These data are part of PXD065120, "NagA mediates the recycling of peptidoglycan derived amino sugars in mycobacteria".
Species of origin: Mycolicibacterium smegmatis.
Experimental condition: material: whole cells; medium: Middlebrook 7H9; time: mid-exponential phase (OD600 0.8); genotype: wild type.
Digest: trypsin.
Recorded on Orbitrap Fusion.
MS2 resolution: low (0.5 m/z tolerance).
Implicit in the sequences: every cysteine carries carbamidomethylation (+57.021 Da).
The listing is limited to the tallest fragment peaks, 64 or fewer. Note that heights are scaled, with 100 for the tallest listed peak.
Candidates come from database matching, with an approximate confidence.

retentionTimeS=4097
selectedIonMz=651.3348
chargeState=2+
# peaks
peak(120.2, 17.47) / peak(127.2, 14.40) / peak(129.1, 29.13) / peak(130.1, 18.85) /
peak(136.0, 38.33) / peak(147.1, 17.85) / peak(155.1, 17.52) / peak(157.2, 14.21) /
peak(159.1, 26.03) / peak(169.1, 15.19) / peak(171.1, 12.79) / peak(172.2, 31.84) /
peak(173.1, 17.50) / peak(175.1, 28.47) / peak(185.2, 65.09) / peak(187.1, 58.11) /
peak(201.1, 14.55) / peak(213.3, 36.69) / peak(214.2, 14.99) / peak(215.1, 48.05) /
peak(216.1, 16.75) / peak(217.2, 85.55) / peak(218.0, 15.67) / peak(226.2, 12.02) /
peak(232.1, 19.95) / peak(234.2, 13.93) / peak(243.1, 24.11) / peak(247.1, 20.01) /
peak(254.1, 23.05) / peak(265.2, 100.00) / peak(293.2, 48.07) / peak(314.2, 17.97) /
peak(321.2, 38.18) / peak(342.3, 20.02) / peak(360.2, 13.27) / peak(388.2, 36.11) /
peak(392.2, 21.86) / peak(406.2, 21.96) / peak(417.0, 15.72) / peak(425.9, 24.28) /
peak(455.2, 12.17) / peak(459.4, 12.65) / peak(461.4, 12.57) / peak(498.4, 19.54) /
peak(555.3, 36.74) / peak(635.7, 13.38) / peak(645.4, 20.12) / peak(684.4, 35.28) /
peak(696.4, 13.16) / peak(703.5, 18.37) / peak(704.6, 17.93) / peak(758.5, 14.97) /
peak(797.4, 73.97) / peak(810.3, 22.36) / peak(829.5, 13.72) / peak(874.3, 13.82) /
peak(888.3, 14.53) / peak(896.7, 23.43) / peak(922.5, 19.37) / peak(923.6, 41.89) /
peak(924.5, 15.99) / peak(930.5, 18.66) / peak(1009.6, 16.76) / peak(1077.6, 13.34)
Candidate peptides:
- EYLVLEYASSK (0.99)
PTMs: none
Molecular formula: C60H92N12O20
Mass error: -0.0 ppm
Share of listed intensity explained: 37%
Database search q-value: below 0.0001
Protein match: Transcription-repair-coupling factor (mfd, A0R3C5)
Taxon: Mycolicibacterium smegmatis
Measured neutral mass: 1300.655 Da
Residues whose order the peaks leave open: E1-Y2
Peak identities:
ion	m/z
y1-H2O	129.1
Y immonium	136.0
y1	147.1
y2-NH3	217.2
y2	234.2
a2	265.2
b2	293.2
y3	321.2
b3-H2O	388.2
y4	392.2
b3	406.2
y5	555.3
y6	684.4
y7	797.4
y9	1009.6